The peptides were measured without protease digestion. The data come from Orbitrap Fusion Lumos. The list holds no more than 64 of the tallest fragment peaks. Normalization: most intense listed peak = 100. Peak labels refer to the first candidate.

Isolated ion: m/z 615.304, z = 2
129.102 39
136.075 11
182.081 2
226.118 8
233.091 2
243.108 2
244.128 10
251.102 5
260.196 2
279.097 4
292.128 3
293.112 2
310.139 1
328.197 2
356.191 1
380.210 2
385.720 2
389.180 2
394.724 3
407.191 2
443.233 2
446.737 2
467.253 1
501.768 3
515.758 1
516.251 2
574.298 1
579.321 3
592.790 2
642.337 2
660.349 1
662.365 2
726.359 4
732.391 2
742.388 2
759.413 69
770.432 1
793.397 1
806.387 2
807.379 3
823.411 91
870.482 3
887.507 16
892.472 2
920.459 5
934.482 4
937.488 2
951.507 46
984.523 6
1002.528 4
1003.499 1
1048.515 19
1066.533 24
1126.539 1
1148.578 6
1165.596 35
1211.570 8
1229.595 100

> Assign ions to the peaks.
1229.595: parent, 823.411: y6, 759.413: y6-CH4SO, 951.507: y7, 1066.533: y8, 1048.515: b8, 887.507: y7-CH4SO, 136.075: imm. Y, 244.128: internal-DK, 984.523: b8-CH4SO, 251.102: a2, 920.459: b7, 279.097: b2, 726.359: y5, 1002.528: y8-CH4SO, 934.482: y7-NH3, 807.379: b6, 579.321: y4, 292.128: y2-H2O, 516.251: b8-NH3^2, 407.191: b3, 293.112: y2-NH3, 892.472: a7, 389.180: b3-H2O, 806.387: y6-NH3, 662.365: y5-CH4SO, 182.081: y1, 642.337: internal-PM(+15.99)RIQ, 310.139: y2, 515.758: b8-H2O^2

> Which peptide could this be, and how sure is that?
YDKPM(+15.99)RIQY
Reliability: confident
Competing matches: none in contention

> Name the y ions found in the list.
y1, y2, y4, y5, y6, y7 and y8.

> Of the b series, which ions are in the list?
b2, b3, b6, b7 and b8.